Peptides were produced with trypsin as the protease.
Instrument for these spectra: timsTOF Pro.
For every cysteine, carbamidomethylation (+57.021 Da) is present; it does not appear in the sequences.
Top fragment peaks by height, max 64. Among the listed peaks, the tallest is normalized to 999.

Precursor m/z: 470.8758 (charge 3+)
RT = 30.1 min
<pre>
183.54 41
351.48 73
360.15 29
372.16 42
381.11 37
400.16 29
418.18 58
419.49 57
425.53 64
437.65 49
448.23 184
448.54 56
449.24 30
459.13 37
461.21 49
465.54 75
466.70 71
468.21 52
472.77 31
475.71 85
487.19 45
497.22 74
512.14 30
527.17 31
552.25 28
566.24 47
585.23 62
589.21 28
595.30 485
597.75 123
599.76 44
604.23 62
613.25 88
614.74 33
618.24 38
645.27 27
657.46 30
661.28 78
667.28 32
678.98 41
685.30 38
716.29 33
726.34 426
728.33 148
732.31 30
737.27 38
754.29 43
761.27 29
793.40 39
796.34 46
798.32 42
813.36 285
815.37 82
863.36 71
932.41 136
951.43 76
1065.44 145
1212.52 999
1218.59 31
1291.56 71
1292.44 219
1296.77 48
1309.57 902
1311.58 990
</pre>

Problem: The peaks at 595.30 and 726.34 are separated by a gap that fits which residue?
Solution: Here the gap is 131.04, a match for methionine (M) with its residue mass of 131.04.

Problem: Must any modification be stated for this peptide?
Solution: No, nothing to report.

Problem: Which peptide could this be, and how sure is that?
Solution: TPFDHSMFCLR
Estimated confidence: 0.99
Could also be: none close

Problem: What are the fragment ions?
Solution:
internal PFD: 360.15
internal FDH: 400.16
y3: 448.23
b4: 461.21
y7-H2O^2+: 466.70
y7^2+: 475.71
internal FDHS: 487.19
y4: 595.30
y9-H2O^2+: 597.75
b6-H2O: 667.28
b6: 685.30
y5: 726.34
y6-NH3: 796.34
b7-H2O: 798.32
y6: 813.36
y7-H2O: 932.41
y8: 1065.44
y9: 1212.52
y10-H2O: 1291.56
y10: 1309.57

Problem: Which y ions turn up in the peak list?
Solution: y3, y4, y5, y6, y7, y8, y9 and y10.